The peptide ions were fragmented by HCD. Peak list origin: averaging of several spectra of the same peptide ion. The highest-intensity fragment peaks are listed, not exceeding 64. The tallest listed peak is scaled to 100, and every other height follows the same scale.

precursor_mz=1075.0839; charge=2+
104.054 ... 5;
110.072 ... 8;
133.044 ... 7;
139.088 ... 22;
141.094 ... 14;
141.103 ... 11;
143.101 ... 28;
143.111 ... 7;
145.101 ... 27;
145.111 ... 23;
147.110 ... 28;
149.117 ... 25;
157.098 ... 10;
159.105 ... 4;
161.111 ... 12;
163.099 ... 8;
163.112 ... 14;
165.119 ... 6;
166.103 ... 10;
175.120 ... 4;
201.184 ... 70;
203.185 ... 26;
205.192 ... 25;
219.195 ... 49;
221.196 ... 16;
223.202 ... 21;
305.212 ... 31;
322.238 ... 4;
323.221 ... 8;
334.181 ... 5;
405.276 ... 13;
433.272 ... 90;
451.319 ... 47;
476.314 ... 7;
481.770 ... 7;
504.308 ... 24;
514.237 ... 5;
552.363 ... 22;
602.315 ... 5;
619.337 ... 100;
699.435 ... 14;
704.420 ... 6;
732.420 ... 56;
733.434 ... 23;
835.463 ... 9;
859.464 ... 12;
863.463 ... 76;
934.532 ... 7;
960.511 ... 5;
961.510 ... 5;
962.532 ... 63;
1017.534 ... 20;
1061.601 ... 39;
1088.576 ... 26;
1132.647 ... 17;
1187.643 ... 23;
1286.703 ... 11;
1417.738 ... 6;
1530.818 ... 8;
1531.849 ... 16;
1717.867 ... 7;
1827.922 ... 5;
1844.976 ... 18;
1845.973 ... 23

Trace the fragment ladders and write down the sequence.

Neutral mass 2148.153 Da (precursor m/z 1075.0839, 2+).

With water plus a proton (19.018) as the starting point, the y ladder from the C-terminus reads:
y1 451.319: +432.301 = K(+304.21)
y2 552.363: +101.044 = T
y3 699.435: +147.072 = F
y 859.464: +160.029 = a gap, perhaps C + G
y 960.511: +101.047 = T
y 1017.534: +57.023 = G
y 1088.576: +71.042 = A
y 1187.643: +99.067 = V
y 1286.703: +99.060 = V
y 1417.738: +131.035 = M
y 1530.818: +113.080 = L/I
From the last y ion to the whole peptide (MH+): 618.34 = a gap, perhaps Q + W, after taking off the terminal +304.21

b series | from N-terminus | start H+ (1.007):
b1 433.272: +432.265 = Q with the terminal +304.21
b2 504.308: +71.036 = A
b3 619.337: +115.029 = D
b4 732.420: +113.083 = L/I
b5 863.463: +131.043 = M
b6 962.532: +99.069 = V
b7 1061.601: +99.069 = V
b8 1132.647: +71.046 = A

Combined: [iTRAQ8plex]-QADLMVVAGT(160.029 Da)FTK[iTRAQ8plex]. These steps give only the mass of each gap. L = Leu or Ile.

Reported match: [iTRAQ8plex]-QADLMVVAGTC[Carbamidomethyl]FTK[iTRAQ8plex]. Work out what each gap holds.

160.029 = C[Carbamidomethyl] (calculated 160.031)
Total: 2148.153 Da calculated, 2148.153 Da from the precursor.

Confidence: 99%
Marked peaks: 104.054 = M immonium; 133.044 = C(cam) immonium; 305.212 = whole tag; 405.276 = a1; 433.272 = b1; 451.319 = y1; 476.314 = a2; 504.308 = b2; 552.363 = y2; 602.315 = b3-NH3; 619.337 = b3; 699.435 = y3; 704.420 = a4; 732.420 = b4; 733.434 = b4 M+1; 835.463 = a5; 859.464 = y4; 863.463 = b5; 934.532 = a6; 960.511 = y5; 961.510 = y5 M+1; 962.532 = b6; 1017.534 = y6; 1061.601 = b7; 1088.576 = y7; 1132.647 = b8; 1187.643 = y8; 1286.703 = y9; 1417.738 = y10; 1530.818 = y11